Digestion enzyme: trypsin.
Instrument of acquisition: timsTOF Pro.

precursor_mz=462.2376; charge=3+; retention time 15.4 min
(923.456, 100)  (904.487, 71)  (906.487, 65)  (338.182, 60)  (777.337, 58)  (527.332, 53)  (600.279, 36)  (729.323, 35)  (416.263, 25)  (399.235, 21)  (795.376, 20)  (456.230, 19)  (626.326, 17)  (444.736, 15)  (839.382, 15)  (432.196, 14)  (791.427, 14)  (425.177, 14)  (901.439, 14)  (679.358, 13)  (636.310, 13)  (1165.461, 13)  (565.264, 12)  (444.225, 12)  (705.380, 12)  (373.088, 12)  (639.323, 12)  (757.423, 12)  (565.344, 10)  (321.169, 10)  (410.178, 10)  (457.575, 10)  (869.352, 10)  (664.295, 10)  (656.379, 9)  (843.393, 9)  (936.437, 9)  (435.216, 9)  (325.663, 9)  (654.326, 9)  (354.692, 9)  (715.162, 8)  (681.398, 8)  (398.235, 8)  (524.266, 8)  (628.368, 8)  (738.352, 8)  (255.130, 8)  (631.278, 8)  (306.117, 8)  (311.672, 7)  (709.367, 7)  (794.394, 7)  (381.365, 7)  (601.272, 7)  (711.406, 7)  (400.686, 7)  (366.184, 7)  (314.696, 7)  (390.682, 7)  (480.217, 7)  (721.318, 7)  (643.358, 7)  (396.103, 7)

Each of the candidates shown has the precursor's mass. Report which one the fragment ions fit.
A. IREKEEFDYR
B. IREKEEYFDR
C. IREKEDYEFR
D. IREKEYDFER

The answer is A. b and y ions matched: 8 for A, 6 for B, 5 for C and 5 for D.

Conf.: 99%
Identified fragments:
- 338.182: y2
- 399.235: b3
- 456.230: p-H2O^3
- 524.266: b8^2
- 527.332: b4
- 600.279: y4
- 636.310: y9^2
- 656.379: b5
- 729.323: y5